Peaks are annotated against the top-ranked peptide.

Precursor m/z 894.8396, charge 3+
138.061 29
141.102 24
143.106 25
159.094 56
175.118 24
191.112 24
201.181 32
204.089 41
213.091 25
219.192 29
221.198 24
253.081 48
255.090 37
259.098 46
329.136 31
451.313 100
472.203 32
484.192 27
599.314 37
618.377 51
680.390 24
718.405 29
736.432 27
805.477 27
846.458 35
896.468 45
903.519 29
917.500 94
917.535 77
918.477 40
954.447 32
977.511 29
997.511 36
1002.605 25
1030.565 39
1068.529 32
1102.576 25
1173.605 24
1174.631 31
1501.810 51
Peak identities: 451.313 -> y1 +K[iTRAQ8plex], 896.468 -> y5, 997.511 -> y6 +T, 1068.529 -> y16^2, 618.377 -> b3 +[iTRAQ8plex]-EIA, 917.535 -> b5 +WI, 1501.810 -> b10, 159.094 -> immonium W
Call: [iTRAQ8plex]-EIAWIPEMNLLATGSWDK[iTRAQ8plex]
Match confidence: 0.90
Mods: an iTRAQ 8-plex tag on the N-terminus and an iTRAQ 8-plex tag on K18
Elemental formula: C109[13C]14H192N28[15N]2O34S
Explained intensity: 30%
Backbone bonds with an ion: 7 of 17
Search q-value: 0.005
Neutral mass: 2681.497 Da

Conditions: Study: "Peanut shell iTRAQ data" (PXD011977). Sample species: Arachis hypogaea. Sample details: run type: fraction series; material: shell; extract: high-pH reversed-phase peptide fraction; itraq channels: mixed treatment conditions. Proteolysis was carried out with trypsin. MS/MS acquired on TripleTOF 5600.